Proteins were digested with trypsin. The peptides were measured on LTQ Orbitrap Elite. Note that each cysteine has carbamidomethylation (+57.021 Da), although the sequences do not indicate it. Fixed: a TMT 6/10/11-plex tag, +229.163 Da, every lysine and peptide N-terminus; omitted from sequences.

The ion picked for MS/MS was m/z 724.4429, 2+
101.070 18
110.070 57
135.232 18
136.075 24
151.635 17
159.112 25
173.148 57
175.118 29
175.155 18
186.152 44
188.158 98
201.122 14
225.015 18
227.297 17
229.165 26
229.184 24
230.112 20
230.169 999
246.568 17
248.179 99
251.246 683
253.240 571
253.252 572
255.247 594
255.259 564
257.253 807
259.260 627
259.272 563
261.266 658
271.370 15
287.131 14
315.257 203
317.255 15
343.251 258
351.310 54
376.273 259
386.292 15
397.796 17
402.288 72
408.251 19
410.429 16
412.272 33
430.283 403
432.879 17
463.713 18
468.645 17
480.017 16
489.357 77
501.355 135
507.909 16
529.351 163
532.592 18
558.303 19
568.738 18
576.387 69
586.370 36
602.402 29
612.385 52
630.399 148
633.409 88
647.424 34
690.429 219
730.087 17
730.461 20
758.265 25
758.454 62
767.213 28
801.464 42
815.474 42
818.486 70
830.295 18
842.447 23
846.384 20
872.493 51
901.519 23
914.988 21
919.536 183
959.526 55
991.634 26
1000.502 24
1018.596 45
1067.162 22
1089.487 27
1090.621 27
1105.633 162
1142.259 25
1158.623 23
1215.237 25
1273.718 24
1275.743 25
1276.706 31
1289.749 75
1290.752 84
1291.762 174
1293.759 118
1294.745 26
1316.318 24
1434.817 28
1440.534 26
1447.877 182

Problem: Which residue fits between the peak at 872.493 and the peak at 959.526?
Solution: The step is 87.033; serine (S) has residue mass 87.032 and matches it.

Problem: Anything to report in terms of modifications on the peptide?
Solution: No.

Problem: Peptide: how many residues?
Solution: 10 residues long.

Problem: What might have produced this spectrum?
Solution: LSVTQGGSLK
Posterior probability: 99%

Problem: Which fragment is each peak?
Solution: 230.169 is tag ion, 430.283 is b2, 376.273 is y1, 343.251 is b1, 690.429 is y5, 315.257 is a1, 919.536 is y7, 1447.877 is p, 529.351 is b3, 1105.633 is y9, 630.399 is b4, 501.355 is a3, 633.409 is y4, 489.357 is y2, 402.288 is a2, 818.486 is y6, 576.387 is y3, 758.454 is b5, 959.526 is b8, 612.385 is b4-H2O, 872.493 is b7, 1018.596 is y8, 815.474 is b6, 801.464 is y6-NH3, 412.272 is b2-H2O, 602.402 is a4, 901.519 is y7-H2O, 730.461 is a5, 101.070 is imm(Q), 287.131 is int(TQG)